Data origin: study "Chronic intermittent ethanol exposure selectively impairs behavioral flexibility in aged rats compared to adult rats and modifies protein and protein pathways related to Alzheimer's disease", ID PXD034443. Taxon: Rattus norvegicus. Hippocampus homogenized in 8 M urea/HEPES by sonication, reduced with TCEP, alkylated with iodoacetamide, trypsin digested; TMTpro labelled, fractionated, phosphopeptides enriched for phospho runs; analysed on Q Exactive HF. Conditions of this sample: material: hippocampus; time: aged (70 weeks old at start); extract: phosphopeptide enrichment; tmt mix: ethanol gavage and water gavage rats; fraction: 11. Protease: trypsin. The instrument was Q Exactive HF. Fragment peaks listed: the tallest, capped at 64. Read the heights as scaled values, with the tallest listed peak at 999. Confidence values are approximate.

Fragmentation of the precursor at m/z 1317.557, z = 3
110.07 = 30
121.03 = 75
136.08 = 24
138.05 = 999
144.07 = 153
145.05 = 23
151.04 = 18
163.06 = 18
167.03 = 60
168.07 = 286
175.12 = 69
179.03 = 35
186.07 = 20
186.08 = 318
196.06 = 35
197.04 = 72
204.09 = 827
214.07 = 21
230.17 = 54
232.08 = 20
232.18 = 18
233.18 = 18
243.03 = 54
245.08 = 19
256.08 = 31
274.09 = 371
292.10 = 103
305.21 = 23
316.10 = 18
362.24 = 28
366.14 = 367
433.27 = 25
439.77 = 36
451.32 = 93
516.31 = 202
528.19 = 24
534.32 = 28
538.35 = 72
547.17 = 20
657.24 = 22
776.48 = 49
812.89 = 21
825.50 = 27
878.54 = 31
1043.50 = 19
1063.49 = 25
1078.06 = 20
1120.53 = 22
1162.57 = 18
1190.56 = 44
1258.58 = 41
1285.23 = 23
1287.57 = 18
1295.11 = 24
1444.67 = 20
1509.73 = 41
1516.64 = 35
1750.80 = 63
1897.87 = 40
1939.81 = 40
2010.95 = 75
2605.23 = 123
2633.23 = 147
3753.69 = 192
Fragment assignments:
- y1 +R, 175.12
- y5, 878.54
- y5²⁺, 439.77
- y10, 1509.73
- y11²⁺ +D, 812.89
- b1 +(+304.21)-G, 362.24
- b2 +A, 433.27
- y13-H3PO4, 1750.80
- y14-H3PO4, 1897.87
- y15-H3PO4, 2010.95
- y16-H3PO4²⁺, 1063.49
- b3-H3PO4, 516.31
- b8-H3PO4, 1043.50
- b10-H3PO4, 1287.57
- b12-H3PO4, 1516.64
- intact tag, 305.21
Shortlist:
1. (+304.21)-GAT(+79.97)PAEDDEDNDIDLFGS(+79.97)DEEEEDK(+304.21)EAAR	probable
Elemental formula: C144[13C]14H244N36[15N]4O73P2 | Monoisotopic mass: 3949.6437 Da | Matched intensity: 13% | Backbone bonds with an ion: 6 of 28 | Observed mass: 3949.649 Da | Order not fixed by the main ion series: T3-S18, E20-D24, K25-A28